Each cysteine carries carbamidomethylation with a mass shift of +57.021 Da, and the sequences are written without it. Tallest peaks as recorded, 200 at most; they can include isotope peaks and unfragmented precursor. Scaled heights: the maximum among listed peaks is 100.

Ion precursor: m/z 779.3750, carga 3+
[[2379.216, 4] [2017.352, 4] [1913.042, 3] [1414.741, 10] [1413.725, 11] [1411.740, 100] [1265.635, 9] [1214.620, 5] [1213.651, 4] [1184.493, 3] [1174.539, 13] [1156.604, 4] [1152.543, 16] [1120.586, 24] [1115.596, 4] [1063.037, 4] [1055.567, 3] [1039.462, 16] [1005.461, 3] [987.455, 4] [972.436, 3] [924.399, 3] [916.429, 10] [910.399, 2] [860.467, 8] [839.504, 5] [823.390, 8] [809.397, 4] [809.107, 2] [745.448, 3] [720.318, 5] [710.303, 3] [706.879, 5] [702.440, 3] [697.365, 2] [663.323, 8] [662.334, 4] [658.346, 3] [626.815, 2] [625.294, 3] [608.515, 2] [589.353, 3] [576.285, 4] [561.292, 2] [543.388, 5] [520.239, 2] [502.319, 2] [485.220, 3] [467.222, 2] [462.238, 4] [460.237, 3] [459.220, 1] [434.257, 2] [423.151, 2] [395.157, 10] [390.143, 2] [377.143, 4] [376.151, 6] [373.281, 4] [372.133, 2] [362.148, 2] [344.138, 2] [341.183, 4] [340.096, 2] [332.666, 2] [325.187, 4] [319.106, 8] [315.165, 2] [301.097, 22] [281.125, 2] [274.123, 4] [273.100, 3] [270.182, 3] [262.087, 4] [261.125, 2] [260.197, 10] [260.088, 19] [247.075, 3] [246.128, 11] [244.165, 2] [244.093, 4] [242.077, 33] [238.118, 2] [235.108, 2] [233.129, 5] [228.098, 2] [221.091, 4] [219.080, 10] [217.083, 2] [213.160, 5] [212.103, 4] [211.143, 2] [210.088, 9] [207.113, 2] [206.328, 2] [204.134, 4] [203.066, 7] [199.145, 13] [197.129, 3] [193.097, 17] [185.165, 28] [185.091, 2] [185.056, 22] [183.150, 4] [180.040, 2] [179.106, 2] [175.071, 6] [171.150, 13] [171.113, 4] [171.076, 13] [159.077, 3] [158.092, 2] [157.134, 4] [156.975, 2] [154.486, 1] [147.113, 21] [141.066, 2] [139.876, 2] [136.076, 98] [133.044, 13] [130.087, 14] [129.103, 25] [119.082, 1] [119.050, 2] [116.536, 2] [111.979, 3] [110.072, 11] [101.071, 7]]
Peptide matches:
  DSGYAGTCLPTGTSEHLSEIIK [firm]
Precursor error: +1.3 ppm
Explained intensity: 54%
Backbone bonds with an ion: 13 of 21
Source protein: Malonyl CoA-acyl carrier protein transacylase (TPE_2031, S5ZW09)
Stretches of unproven order: D1-S2, A5-L9, P10-T11, G12-T13, S14-E15
Fragment annotation: imm H at 110.072, y1-H2O at 129.103, y1-NH3 at 130.087, imm C(cam) at 133.044, imm Y at 136.076, internal-GT-H2O at 141.066, y1 at 147.113, internal-GT at 159.077, a2 at 175.071, internal-LP-CO at 183.150, b2-H2O at 185.056, internal-GY-CO at 193.097, b2 at 203.066, internal-YA-CO at 207.113, internal-LP at 211.143, internal-SE at 217.083, internal-GY at 221.091, internal-YA at 235.108, b3-H2O at 242.077, internal-CL-CO at 246.128, b3 at 260.088, y2 at 260.197, internal-TC at 262.087, internal-CL at 274.123, internal-GTC-H2O at 301.097, internal-GTC at 319.106, y3 at 373.281, internal-AGTC at 390.143, a4 at 395.157, b4 at 423.151, internal-SEHL at 467.222, y4 at 502.319, y5 at 589.353, y13-H2O²⁺ at 697.365, y6 at 702.440, y7 at 839.504, y9 at 1055.567, y11 at 1213.651, y13 at 1411.740
Probably co-isolated: LVPNLHNSPSSAPYDSDGLLLK (3+, m/z 779.74): b2 at 213.160, y5 at 543.388, y7 at 745.448, y8 at 860.467, y10 at 1120.586

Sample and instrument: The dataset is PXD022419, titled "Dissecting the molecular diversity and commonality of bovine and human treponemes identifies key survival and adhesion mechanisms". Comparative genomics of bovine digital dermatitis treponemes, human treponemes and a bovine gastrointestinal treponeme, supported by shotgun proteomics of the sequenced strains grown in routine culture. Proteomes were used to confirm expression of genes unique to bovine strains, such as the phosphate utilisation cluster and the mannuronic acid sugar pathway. Sample details: organism: Treponema pedis; material: cell pellet. Proteins were subjected to digestion with trypsin. Data were collected on Q Exactive.